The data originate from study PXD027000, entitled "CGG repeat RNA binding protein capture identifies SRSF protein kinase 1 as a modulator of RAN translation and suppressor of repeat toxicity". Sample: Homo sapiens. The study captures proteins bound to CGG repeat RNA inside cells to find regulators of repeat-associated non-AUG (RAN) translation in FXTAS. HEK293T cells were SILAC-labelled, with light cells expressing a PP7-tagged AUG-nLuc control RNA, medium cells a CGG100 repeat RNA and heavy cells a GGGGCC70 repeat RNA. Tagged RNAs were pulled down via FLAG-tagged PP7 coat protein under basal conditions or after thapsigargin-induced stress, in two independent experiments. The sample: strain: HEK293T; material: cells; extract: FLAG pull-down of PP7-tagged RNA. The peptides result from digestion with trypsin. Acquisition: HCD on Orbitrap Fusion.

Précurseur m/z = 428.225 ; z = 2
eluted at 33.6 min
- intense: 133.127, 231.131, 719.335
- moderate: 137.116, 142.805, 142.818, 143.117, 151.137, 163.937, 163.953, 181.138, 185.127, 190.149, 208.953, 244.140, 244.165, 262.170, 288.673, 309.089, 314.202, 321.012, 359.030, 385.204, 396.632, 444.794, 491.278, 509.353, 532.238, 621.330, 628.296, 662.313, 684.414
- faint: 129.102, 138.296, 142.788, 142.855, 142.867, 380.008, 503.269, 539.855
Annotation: 185.127 -> y1; 385.204 -> y3; 662.313 -> y5; 719.335 -> y6
Suggested sequence: K(+8.01)GNYAER(+10.01) (99%)
Modified residues: a heavy SILAC label on K1 and a heavy SILAC label on R7
Share of listed intensity explained: 22%
Cleavages seen: 4 of 6
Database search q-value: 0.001
Order not fixed by the main ion series: N3-Y4, A5-E6